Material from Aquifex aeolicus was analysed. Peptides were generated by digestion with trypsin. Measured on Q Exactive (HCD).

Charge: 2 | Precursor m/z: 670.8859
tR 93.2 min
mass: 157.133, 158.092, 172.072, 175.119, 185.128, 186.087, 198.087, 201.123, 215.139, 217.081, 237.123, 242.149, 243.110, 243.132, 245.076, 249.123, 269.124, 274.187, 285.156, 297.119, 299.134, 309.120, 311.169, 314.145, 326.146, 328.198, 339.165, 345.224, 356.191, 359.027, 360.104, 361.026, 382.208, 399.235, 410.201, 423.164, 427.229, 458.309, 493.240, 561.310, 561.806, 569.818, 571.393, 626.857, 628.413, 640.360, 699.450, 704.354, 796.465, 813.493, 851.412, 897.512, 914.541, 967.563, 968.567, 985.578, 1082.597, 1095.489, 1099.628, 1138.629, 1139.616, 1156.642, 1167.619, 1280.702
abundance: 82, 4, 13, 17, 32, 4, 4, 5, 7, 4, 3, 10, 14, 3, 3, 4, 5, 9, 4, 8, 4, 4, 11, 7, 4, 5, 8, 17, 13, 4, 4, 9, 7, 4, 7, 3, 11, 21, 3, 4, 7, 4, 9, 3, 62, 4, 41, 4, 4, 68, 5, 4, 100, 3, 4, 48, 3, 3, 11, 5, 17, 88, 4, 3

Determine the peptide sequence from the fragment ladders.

At charge 2+, a precursor m/z of 670.8859 gives a neutral mass of 1339.757 Da.

From the C-terminus, the y series, with water plus one proton (19.018) as its origin:
y1 175.119: +156.101 = R
y2 274.187: +99.068 = V
y3 345.224: +71.037 = A
y4 458.309: +113.085 = L/I
y5 571.393: +113.084 = L/I
y6 628.413: +57.020 = G
y7 699.450: +71.037 = A
y8 813.493: +114.043 = N
y9 914.541: +101.048 = T
y10 985.578: +71.037 = A
y11 1099.628: +114.050 = N
y12 1156.642: +57.014 = G
MH+ minus the last y ion: 184.12 = a gap that may be A + L/I (this step gives no order)

b series, N-terminal residue first, counted from a proton (1.007):
b2 185.128: +184.121 = a gap that may be A + L/I (this step gives no order)
b3 242.149: +57.021 = G
b4 356.191: +114.042 = N
b5 427.229: +71.038 = A

These singly charged ions give only part of the sequence: [184.121]GNATNAGLLAVR. L is written for L/I.

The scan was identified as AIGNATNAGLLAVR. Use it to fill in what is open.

184.121 Da is AI, whose residues add up to 184.121.
Calculated mass 1339.757 Da; observed 1339.757 Da.

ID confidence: firm
What each peak is:
y1 +R: 175.119
y2 +V: 274.187
y3 +A: 345.224
y4 +L: 458.309
y5 +L: 571.393
y6 +G: 628.413
y7 +A: 699.450
y8 +N: 813.493
y9 +T: 914.541
y10 +A: 985.578
y11 +N: 1099.628
y12 +G: 1156.642
b2 +AI: 185.128
b3 +G: 242.149
b4 +N: 356.191
b5 +A: 427.229
y1-17: 158.092
y3-17: 328.198
y8-17: 796.465
y9-17: 897.512
y10-18: 967.563
y11-17: 1082.597
y12-18: 1138.629
y12-17: 1139.616
y12-18(2+): 569.818
y13-17(2+): 626.857
b4-17: 339.165
b5-17: 410.201
a2: 157.133
a5: 399.235
internal GN: 172.072
internal NA: 186.087
internal GNA: 243.110
internal IGN: 285.156